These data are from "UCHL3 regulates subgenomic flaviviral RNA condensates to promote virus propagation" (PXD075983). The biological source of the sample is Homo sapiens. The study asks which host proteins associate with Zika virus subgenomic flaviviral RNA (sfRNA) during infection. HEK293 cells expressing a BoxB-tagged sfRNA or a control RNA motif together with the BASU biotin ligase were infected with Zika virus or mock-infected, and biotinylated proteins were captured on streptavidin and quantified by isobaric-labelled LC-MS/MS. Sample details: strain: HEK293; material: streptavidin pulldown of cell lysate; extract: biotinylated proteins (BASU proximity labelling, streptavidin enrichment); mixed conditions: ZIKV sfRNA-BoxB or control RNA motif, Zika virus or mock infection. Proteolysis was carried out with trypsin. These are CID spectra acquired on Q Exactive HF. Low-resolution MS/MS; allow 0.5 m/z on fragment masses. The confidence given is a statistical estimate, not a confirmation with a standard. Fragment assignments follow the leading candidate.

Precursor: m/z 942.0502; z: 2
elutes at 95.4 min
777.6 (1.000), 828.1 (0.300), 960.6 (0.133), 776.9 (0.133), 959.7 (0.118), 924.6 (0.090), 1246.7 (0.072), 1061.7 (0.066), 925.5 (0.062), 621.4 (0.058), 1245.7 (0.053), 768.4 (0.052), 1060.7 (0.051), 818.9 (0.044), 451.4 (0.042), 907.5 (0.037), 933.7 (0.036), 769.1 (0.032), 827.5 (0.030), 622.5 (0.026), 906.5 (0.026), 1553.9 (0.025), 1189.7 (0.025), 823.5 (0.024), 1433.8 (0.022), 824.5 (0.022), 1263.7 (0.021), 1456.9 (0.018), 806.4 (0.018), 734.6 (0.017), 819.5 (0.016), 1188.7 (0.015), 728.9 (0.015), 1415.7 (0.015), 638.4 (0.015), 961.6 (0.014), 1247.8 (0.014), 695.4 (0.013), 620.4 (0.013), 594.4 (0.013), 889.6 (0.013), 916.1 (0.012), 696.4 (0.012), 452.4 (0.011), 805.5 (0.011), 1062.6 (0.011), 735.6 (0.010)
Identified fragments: 451.4 = y1, 734.6 = y4, 959.7 = y6, 1060.7 = y7, 776.9 = y12^2, 827.5 = y13^2, 638.4 = b6, 695.4 = b7, 823.5 = b8, 924.6 = b9, 620.4 = b6-H2O, 805.5 = b8-H2O, 906.5 = b9-H2O, 907.5 = b9-NH3, 452.4 = y1 13C, 735.6 = y4 13C, 925.5 = b9 13C
Sequence: TQTPPLGQTPQLGLK(+304.21)
Match confidence: 99%
Mods: a TMTpro tag on K15 | Molecular formula: C78[13C]7H144N20[15N]2O25 | Calculated mass: 1882.0849 Da | Explained intensity: 24% | Bonds covered: 8 of 14 | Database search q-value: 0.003 | From protein: Eukaryotic translation initiation factor 4 gamma 2 (EIF4G2, P78344) | Protein positions: 506-520